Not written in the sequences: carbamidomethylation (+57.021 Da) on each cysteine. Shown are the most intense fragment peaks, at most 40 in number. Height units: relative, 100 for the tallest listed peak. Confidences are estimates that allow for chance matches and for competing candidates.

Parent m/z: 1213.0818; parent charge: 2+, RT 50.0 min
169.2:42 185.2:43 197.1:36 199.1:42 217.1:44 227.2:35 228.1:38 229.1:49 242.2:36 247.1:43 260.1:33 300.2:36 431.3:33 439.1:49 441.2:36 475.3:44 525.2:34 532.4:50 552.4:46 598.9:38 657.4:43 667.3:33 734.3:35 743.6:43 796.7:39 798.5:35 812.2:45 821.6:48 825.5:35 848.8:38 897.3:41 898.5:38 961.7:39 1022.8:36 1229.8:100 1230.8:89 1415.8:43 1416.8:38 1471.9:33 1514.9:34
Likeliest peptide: DMIDYCIVGEPSSTNIVGDVIK 90%
Elemental formula: C104H169N25O37S2; Calculated mass: 2424.1553 Da; Error: -2.6 ppm; Intensity explained: 33%; Bonds covered: 7 of 21; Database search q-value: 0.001; Source protein: Succinyl-diaminopimelate desuccinylase (dapE, P57196); Location: 153-174; Residues the ladder does not order: D1-M2, I3-D4, Y5-C6, G9-E10, P11-N15, I16-K22
Ion assignments:
b2-H2O: 229.1
y2-H2O: 242.2
b2: 247.1
b4: 475.3
y7: 743.6
b6: 798.5
y12: 1229.8
y12 iso1: 1230.8
y14: 1415.8
y14 iso1: 1416.8
y15: 1514.9

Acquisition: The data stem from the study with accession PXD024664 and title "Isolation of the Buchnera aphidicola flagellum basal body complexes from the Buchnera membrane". Taxon: Buchnera aphidicola str. APS (Acyrthosiphon pisum). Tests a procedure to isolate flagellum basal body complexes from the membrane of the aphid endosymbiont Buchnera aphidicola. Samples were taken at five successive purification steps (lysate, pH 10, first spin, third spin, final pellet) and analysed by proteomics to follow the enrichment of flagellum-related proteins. Recorded for this sample: strain: APS (symbiont of Acyrthosiphon pisum); material: Buchnera cells isolated from pea aphids; host: Acyrthosiphon pisum line LSR1, 4th instar. Enzymatic digestion was performed using trypsin. MS instrument: Orbitrap Fusion. Expect fragment mass errors of up to 0.5 m/z.